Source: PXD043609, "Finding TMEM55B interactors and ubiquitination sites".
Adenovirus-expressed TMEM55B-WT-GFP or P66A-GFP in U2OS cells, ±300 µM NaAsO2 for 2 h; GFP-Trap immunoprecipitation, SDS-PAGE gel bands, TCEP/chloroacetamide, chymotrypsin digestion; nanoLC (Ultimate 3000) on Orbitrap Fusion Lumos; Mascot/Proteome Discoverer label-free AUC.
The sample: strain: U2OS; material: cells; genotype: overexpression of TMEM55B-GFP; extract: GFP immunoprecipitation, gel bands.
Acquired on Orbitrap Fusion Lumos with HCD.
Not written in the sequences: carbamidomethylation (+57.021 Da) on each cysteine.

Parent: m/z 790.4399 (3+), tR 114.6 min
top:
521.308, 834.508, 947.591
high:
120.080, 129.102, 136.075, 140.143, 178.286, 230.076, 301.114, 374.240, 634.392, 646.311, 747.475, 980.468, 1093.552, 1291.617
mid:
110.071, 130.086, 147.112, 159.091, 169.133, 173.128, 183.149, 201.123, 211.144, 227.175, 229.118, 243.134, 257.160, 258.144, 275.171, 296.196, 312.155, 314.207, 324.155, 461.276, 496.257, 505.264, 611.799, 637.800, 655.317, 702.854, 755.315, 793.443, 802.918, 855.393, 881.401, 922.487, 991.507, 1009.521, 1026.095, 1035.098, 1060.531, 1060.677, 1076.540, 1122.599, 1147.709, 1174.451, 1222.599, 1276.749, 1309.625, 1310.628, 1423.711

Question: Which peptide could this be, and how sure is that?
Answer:
  DNAPPEKEVIESLLSLLFVQK, probability 99%

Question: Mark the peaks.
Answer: Imm-F at 120.080 | y1-H2O at 129.102 | y1-NH3 at 130.086 | y1 at 147.112 | internal SL-CO at 173.128 | internal SL at 201.123 | internal LL at 227.175 | internal EV at 229.118 | b2 at 230.076 | internal IE at 243.134 | y2-H2O at 257.160 | y2-NH3 at 258.144 | y2 at 275.171 | internal SLL-H2O at 296.196 | b3 at 301.114 | internal SLL at 314.207 | internal PPE at 324.155 | y3 at 374.240 | internal SLLF at 461.276 | y4 at 521.308 | b11²⁺ at 611.799 | y5 at 634.392 | b12-H2O²⁺ at 646.311 | b12²⁺ at 655.317 | b13-H2O²⁺ at 702.854 | y6 at 747.475 | b15-H2O²⁺ at 802.918 | y7 at 834.508 | b8 at 881.401 | y8 at 947.591 | b9 at 980.468 | y18-H2O²⁺ at 1026.095 | y18²⁺ at 1035.098 | y9 at 1060.677 | b10 at 1093.552 | y10 at 1147.709 | b11 at 1222.599 | y11 at 1276.749 | b12-H2O at 1291.617 | b12 at 1309.625 | b12 13C at 1310.628

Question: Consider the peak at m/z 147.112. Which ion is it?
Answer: At m/z 147.112 the ion is y1, which denotes the last residue (K), charge 1+.

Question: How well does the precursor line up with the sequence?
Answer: Calculated m/z: 790.4369; error: +3.8 ppm.

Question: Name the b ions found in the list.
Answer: b2, b3, b8, b9, b10, b11 and b12.